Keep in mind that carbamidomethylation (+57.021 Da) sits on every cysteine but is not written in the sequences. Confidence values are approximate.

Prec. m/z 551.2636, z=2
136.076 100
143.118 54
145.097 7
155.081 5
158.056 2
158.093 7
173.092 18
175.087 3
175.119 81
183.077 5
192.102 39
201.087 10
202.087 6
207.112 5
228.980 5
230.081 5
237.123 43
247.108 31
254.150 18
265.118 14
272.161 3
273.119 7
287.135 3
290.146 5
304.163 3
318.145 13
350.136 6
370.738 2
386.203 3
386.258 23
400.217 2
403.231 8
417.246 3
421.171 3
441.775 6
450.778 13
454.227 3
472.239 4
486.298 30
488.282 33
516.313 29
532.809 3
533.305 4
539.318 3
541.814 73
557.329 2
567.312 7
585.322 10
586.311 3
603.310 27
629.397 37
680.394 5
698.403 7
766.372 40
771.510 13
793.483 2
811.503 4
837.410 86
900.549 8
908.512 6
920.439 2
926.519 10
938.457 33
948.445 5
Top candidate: YTAYDALER
Est. probability: 99%
Close rivals: none
Mods: none
Calculated mass: 1100.5138 Da
Mass error: -1.1 ppm
Precursor neutral mass: 1100.513 Da
Peak assignments: 175.119 is y1, 304.163 is y2, 417.246 is y3, 488.282 is y4, 603.310 is y5, 766.372 is y6, 837.410 is y7, 938.457 is y8, 265.118 is b2, 158.093 is y1-NH3, 287.135 is y2-NH3, 400.217 is y3-NH3, 920.439 is y8-H2O, 247.108 is b2-H2O, 318.145 is b3-H2O, 237.123 is a2, 145.097 is int TA-CO, 155.081 is int TA-H2O, 173.092 is int TA, 350.136 is int AYD, 421.171 is int AYDA, 136.076 is immonium Y

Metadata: Digestion: trypsin. Measured on Orbitrap Exploris 480 (HCD).